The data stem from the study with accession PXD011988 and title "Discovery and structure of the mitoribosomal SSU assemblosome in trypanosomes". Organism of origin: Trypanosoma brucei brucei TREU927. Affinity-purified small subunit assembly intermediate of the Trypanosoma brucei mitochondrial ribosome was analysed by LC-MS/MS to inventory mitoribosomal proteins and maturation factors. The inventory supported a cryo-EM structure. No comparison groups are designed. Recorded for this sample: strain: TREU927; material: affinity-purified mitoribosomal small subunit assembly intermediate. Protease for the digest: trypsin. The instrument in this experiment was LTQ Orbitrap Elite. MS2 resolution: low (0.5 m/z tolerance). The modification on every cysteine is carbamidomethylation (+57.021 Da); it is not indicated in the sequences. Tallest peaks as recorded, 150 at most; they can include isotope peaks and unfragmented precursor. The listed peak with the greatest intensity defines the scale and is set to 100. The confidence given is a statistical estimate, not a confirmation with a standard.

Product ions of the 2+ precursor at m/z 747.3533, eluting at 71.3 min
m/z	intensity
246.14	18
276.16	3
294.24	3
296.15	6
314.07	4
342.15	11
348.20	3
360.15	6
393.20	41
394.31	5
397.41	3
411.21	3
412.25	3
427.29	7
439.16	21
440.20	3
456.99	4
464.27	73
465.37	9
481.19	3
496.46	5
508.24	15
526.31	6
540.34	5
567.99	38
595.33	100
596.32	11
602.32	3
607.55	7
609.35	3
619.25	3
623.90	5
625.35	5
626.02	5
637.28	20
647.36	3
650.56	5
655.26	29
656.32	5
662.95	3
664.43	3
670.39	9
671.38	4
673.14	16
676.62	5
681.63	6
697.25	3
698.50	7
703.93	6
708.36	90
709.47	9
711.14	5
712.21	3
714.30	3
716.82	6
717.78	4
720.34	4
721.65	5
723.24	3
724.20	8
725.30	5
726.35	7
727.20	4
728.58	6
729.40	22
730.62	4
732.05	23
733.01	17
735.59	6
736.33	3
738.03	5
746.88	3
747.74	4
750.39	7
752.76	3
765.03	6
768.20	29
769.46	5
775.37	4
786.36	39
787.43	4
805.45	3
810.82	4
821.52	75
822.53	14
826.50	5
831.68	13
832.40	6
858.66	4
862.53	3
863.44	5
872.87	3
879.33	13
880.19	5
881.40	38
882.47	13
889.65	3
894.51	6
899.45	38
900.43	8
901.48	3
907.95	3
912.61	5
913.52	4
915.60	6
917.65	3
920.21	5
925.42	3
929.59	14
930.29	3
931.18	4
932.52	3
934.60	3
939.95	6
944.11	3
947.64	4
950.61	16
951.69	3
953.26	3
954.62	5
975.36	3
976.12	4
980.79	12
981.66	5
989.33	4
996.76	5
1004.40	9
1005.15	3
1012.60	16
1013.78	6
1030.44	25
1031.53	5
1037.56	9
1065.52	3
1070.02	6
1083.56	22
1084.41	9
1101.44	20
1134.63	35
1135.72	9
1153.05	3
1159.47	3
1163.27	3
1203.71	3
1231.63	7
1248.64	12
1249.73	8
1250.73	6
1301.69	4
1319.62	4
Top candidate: EDDPSELLMAFAR
Confidence: high
Theoretical neutral mass: 1492.6868 Da | Explained intensity: 58% | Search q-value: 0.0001 | Source protein: Uncharacterized protein (Tb06.3D8.320, Q583U2) | Position in protein: 412-424
Marked peaks: 246.14 y2 | 342.15 b3-H2O | 360.15 b3 | 393.20 y3 | 394.31 y3 M+1 | 439.16 b4-H2O | 440.20 b4-H2O M+1 | 464.27 y4 | 465.37 y4 M+1 | 567.99 y10^2 | 595.33 y5 | 596.32 y5 M+1 | 655.26 b6-H2O | 656.32 b6-H2O M+1 | 673.14 b6 | 708.36 y6 | 709.47 y6 M+1 | 786.36 b7 | 787.43 b7 M+1 | 821.52 y7 | 822.53 y7 M+1 | 881.40 b8-H2O | 882.47 b8-H2O M+1 | 899.45 b8 | 900.43 b8 M+1 | 932.52 y8-H2O | 950.61 y8 | 951.69 y8 M+1 | 1030.44 b9 | 1031.53 b9 M+1 | 1037.56 y9 | 1083.56 b10-H2O | 1084.41 b10-H2O M+1 | 1101.44 b10 | 1134.63 y10 | 1135.72 y10 M+1 | 1231.63 y11-H2O | 1248.64 b11 | 1319.62 b12